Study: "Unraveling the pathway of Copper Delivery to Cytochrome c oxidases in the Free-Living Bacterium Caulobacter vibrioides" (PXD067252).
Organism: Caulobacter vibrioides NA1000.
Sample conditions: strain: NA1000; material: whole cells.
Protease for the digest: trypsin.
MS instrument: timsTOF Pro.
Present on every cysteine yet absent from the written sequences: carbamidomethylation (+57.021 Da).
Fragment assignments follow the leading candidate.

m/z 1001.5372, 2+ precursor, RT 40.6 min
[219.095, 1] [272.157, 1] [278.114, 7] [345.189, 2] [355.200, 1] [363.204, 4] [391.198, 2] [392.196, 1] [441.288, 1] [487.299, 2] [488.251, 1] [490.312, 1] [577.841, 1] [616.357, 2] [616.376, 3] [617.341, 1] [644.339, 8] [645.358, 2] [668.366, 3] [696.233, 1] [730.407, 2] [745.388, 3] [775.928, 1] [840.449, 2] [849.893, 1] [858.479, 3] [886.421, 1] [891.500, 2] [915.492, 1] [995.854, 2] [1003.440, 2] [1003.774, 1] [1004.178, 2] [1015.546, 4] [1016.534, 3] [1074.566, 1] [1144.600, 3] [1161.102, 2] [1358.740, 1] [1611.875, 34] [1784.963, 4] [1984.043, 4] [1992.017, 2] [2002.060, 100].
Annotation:
278.114 b3
355.200 PGVT internal
363.204 a4
391.198 b4
488.251 b5
616.357 y6
644.339 b7
730.407 y7
745.388 b8
840.449 b9-18
858.479 b9
891.500 y19^2
915.492 b10
1016.534 y10
1144.600 y12
1358.740 y14
1611.875 y17
2002.060 precursor
Candidate: GYGLPGVTIGASQANGALDLK
Probability: 99%
Alternative assignments: none found
Formula: C88H144N24O29 | Precursor error: +3.4 ppm | Backbone bonds with an ion: 11 of 20 | Precursor neutral mass: 2001.060 Da | Residues whose order the peaks leave open: G1-Y2, G6-V7, S12-A14, G16-K21